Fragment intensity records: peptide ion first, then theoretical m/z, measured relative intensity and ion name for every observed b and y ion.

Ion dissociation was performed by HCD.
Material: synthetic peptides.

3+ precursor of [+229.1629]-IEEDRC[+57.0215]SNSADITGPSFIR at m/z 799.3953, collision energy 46
175.119/999 y1
288.203/150 y2
343.254/400 b1
435.271/90 y3
436.737/120 b5^2+
472.297/390 b2
522.303/70 y4
601.339/250 b3
617.290/80 b8^2+
619.356/130 y5
660.806/110 b9^2+
676.378/270 y6
682.844/40 y13^2+
716.366/460 b4
753.838/729 b11^2+
777.425/250 y7
810.380/50 b12^2+
860.904/30 b13^2+
890.509/300 y8
1076.573/60 y10
1163.605/40 y11

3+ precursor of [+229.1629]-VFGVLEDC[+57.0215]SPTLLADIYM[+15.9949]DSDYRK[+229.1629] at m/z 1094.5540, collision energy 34
266.692/36 y2^2+
329.239/672 b1
348.224/999 y3^2+
376.276/363 y1
405.737/36 y4^2+
449.253/381 y5^2+
476.307/291 b2
506.767/54 y6^2+
532.377/36 y2
533.328/436 b3
632.397/908 b4
661.816/54 y8^2+
695.440/599 y3
718.358/254 y9^2+
745.481/563 b5
775.872/36 y10^2+
810.467/36 y4
867.932/36 y12^2+
874.524/436 b6
897.499/327 y5
924.474/36 y13^2+
989.551/654 b7
1012.526/145 y6
1023.524/54 y15^2+
1149.581/363 b8
1236.613/690 b9
1322.625/91 y8
1325.633/36 y20^2+
1434.714/164 b11
1435.709/182 y9
1547.798/91 b12
1621.773/54 y11
1660.882/73 b13
1734.857/36 y12
1846.946/109 b15
1847.941/127 y13

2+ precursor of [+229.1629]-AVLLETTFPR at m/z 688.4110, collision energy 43
175.119/273 y1
272.172/484 y2
301.207/999 b1
400.276/841 b2
419.240/158 y3
513.360/894 b3
520.288/105 y4
621.336/326 y5
626.444/547 b4
750.378/74 y6
755.486/442 b5
856.534/137 b6
863.462/126 y7
957.582/53 b7
976.546/158 y8
1075.615/126 y9
1201.703/53 b9

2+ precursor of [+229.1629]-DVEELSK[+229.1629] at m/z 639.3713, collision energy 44
376.276/519 y1
444.266/999 b2
463.308/539 y2
573.308/450 b3
576.392/330 y3
702.351/729 b4
705.434/160 y4
815.435/230 b5
834.477/210 y5
902.467/80 b6

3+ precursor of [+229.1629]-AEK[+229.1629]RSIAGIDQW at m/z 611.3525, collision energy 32
205.097/263 y1
301.207/18 b1
333.156/35 y2
430.250/53 b2
472.308/35 b4^2+
572.366/35 b6^2+
607.885/70 b7^2+
636.395/158 b8^2+
692.937/140 b9^2+
750.451/999 b10^2+
814.480/351 b11^2+

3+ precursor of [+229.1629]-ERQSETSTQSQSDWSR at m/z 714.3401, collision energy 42
175.119/709 y1
258.161/100 b2^2+
262.151/220 y2
322.190/40 b3^2+
359.213/210 b1
365.706/50 b4^2+
430.227/310 b5^2+
448.230/999 y3
480.751/90 b6^2+
524.267/120 b7^2+
563.257/100 y4
574.791/70 b8^2+
638.820/90 b9^2+
643.372/30 b3
650.289/180 y5
682.336/60 b10^2+
730.405/30 b4
778.348/110 y6
859.447/80 b5
865.380/250 y7
993.438/80 y8
1047.527/30 b7
1094.486/50 y9
1148.574/40 b8
1181.518/60 y10
1282.566/20 y11

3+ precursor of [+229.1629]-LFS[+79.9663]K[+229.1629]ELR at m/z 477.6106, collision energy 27
175.119/340 y1
288.203/999 y2
343.254/40 b1
387.755/180 y4^2+
417.246/20 y3
490.323/20 b2
572.314/360 b5^2+
628.856/110 b6^2+

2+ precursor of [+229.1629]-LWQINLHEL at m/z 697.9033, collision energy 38
132.102/10 y1
343.254/220 b1
398.203/310 y3
511.287/20 y4
529.334/190 b2
567.835/130 b7^2+
625.330/20 y5
632.356/130 b8^2+
657.392/659 b3
738.414/10 y6
770.476/390 b4
884.519/999 b5
997.603/529 b6

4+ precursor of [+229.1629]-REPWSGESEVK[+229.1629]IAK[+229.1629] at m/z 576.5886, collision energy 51
193.639/430 b1^2+
258.161/110 b2^2+
306.687/130 b3^2+
376.276/579 y1
386.271/430 b1
399.727/60 b4^2+
443.243/80 b5^2+
447.313/999 y2
459.331/70 y4^2+
471.753/110 b6^2+
508.865/70 y5^2+
515.314/170 b2
536.275/270 b7^2+
560.397/500 y3
573.387/20 y6^2+
579.791/150 b8^2+
581.986/20 b11^3+
612.367/50 b3
616.903/40 y7^2+
644.312/190 b9^2+
693.846/30 b10^2+
709.935/10 y9^2+
798.446/40 b4
942.500/30 b6
1071.542/70 b7
1158.574/30 b8
1287.617/100 b9
1386.685/30 b10